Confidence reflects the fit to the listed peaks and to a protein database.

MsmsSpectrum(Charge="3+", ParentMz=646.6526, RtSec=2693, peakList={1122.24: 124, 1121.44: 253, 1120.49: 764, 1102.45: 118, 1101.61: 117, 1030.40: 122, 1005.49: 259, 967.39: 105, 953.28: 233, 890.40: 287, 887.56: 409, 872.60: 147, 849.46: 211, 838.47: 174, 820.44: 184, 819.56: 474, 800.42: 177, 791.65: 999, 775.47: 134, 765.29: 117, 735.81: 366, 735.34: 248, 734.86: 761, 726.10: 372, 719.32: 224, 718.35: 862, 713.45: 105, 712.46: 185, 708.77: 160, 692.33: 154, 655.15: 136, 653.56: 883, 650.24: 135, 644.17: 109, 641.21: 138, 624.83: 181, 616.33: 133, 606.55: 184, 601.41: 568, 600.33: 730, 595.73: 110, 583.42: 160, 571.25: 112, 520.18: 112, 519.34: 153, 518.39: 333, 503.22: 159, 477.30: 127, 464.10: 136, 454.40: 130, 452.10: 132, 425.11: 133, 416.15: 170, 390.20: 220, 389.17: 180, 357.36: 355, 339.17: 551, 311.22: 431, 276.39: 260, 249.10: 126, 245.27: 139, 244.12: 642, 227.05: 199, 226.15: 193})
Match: ENILYGKDDATAEEITR
How sure: near certain
Not ruled out: none close
PTMs: none
Chemical formula: C82H132N22O32
Precursor error: -0.9 ppm
Matched intensity: 53%
Bond coverage: 12 of 16
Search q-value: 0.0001
Neutral mass: 1936.936 Da
Assignments: 389.17 y3, 518.39 y4, 718.35 y6, 819.56 y7, 890.40 y8, 1005.49 y9, 503.22 y9++, 1120.49 y10, 624.83 y11++, 653.56 y12++, 734.86 y13++, 791.65 y14++, 244.12 b2, 357.36 b3, 775.47 b14++, 226.15 b2-H2O, 227.05 b2-NH3, 339.17 b3-H2O, 800.42 b7-H2O, 519.34 y4 isotope, 719.32 y6 isotope, 820.44 y7 isotope, 1121.44 y10 isotope

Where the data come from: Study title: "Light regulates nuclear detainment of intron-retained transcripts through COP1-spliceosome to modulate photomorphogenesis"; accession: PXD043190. Sample from Arabidopsis thaliana. The sample: genotype: DCS5 overexpression (YFP tag); treatment: immunoprecipitation bait DCS5 (YFP tag). Digestion: trypsin. Recorded with HCD fragmentation (instrument: Orbitrap Fusion). Fragment tolerance: 0.5 m/z.